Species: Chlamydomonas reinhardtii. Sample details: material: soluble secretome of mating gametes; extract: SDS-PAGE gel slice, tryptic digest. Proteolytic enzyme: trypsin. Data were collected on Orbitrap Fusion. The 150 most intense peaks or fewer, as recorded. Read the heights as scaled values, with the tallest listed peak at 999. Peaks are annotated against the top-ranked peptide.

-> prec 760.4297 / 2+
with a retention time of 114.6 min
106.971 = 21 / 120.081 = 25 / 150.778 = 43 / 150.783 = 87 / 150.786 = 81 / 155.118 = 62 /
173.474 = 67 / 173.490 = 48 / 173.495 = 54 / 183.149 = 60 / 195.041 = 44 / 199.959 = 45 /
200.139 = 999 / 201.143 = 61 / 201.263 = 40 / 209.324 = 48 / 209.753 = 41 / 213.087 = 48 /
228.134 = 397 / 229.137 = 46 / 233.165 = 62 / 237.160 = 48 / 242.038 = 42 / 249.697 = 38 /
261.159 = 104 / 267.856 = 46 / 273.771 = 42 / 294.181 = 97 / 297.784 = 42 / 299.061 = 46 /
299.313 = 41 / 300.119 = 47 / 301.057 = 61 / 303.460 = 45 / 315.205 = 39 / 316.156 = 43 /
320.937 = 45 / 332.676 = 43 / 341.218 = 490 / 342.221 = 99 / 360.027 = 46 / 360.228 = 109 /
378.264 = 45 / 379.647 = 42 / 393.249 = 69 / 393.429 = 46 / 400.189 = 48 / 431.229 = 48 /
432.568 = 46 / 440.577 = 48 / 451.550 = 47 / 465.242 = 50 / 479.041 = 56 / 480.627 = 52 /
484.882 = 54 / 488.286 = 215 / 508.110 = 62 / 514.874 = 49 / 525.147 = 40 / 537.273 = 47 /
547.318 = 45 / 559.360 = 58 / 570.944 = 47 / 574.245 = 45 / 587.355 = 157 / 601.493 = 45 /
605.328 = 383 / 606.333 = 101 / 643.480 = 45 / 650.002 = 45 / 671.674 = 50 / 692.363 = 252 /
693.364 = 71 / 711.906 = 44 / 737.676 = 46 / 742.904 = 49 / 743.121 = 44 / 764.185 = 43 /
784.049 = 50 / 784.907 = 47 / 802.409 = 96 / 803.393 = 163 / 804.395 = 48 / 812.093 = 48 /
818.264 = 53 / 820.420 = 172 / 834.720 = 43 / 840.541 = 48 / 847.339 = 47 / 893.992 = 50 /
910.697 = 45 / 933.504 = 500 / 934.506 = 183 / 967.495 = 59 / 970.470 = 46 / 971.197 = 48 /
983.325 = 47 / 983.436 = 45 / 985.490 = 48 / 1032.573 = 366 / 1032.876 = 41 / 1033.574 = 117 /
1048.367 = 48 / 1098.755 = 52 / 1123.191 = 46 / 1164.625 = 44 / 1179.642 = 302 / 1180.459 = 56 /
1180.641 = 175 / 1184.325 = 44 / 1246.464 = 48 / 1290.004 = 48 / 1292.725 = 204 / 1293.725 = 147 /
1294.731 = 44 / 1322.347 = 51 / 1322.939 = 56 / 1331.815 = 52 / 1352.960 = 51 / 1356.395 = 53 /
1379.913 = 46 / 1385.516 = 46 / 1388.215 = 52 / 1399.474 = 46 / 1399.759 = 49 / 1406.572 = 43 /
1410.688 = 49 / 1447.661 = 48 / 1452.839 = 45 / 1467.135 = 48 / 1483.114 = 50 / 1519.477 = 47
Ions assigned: y2 +FK at 294.181, y3 +V at 393.249, y5 +PD at 605.328, y6 +S at 692.363, y7 +Q at 820.420, y8 +I at 933.504, y9 +V at 1032.573, y10 +F at 1179.642, y11 +L at 1292.725, b2 +NI at 228.134, b3 +L at 341.218, b4 +F at 488.286, b5 +V at 587.355, y7-18 at 802.409, y7-17 at 803.393, a2 at 200.139, a5 at 559.360, internal PD at 213.087, internal LF-28 at 233.165, internal LF at 261.159, internal SPD at 300.119, internal LFV at 360.228, Imm-F at 120.081, a2 13C at 201.143, b2 13C at 229.137, b3 13C at 342.221, y5 13C at 606.333, y6 13C at 693.364, y7-17 13C at 804.395, y8 13C at 934.506, y9 13C at 1033.574, y10 13C at 1180.641, y11 13C at 1293.725, y11 13C2 at 1294.731
Hits: {"NILFVIQSPDVFK": 0.99}
Modifications: none | Elemental formula: C73H114N16O19 | Intensity explained: 58% | Cleavages seen: 9 of 12 | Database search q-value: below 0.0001 | Organism: Chlamydomonas reinhardtii